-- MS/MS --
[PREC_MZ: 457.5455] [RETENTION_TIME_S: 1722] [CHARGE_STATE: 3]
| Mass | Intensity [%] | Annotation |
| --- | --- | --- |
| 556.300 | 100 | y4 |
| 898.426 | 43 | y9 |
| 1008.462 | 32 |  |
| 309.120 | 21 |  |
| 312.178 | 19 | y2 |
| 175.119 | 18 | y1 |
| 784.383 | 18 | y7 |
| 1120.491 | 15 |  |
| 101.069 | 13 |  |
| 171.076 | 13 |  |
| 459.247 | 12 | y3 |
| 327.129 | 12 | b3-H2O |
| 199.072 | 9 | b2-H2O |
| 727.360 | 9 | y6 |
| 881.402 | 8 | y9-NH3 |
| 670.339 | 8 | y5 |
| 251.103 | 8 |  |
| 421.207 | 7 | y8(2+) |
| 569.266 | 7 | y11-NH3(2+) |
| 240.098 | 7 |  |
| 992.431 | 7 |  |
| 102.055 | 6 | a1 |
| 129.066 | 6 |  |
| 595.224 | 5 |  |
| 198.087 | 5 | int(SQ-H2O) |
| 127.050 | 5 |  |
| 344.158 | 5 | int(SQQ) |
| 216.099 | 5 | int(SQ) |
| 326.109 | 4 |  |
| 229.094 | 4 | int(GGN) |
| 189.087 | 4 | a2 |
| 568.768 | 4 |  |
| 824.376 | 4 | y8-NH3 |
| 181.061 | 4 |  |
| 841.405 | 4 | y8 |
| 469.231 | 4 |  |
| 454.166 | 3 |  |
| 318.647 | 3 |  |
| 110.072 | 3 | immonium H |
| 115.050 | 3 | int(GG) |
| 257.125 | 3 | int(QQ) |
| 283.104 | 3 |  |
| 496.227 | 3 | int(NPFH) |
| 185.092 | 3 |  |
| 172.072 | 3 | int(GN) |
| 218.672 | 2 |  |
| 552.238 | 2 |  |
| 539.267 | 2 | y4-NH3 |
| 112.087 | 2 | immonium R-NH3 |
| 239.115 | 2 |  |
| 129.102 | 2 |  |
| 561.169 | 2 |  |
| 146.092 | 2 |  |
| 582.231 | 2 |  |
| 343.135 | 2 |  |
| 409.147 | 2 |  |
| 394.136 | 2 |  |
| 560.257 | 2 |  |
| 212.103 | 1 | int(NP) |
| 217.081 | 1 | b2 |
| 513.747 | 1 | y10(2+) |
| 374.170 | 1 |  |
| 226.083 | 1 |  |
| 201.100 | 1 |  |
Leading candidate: ESQQGGGGNPFHR
Conf.: high, 99%
PTMs: none
Formula: C56H83N21O20
Share of listed intensity explained: 64%
Bond coverage: 11 of 12
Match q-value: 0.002
From protein: DnaJ homolog subfamily C member 3 (DNAJC3, Q13217)
Taxon: Homo sapiens
Neutral mass: 1369.615 Da

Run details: Taxonomy: Homo sapiens. No digest: the peptides were measured without adding a protease. Acquired on orbitrap.